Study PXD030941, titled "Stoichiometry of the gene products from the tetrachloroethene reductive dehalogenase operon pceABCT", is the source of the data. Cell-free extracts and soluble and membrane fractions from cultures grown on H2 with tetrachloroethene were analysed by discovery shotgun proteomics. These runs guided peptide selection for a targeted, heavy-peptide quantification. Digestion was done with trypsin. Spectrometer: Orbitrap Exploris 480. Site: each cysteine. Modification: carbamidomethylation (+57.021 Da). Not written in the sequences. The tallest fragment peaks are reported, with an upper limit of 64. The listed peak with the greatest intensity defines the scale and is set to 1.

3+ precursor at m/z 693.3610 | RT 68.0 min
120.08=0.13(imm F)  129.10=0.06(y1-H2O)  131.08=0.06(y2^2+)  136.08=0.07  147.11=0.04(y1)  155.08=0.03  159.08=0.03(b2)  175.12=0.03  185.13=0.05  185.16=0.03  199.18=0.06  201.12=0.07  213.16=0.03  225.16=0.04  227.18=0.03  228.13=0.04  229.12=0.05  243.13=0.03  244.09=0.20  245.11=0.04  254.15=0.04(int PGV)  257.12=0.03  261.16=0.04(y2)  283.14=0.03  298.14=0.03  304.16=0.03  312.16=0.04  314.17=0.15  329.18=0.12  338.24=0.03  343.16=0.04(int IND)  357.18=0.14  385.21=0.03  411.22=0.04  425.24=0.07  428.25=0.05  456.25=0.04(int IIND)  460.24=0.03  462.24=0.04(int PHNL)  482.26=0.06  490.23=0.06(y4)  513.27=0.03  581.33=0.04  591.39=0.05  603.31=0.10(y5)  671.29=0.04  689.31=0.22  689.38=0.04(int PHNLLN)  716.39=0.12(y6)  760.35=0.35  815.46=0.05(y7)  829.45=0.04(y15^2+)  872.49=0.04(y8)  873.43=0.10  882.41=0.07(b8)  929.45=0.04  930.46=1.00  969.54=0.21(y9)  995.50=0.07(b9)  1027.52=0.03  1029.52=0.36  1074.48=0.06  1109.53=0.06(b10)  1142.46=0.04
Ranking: {"SAFDPHNLLNPGVIINDNK": "near certain"}
PTMs: none
Error: +0.9 ppm
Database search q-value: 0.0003
Precursor neutral mass: 2077.061 Da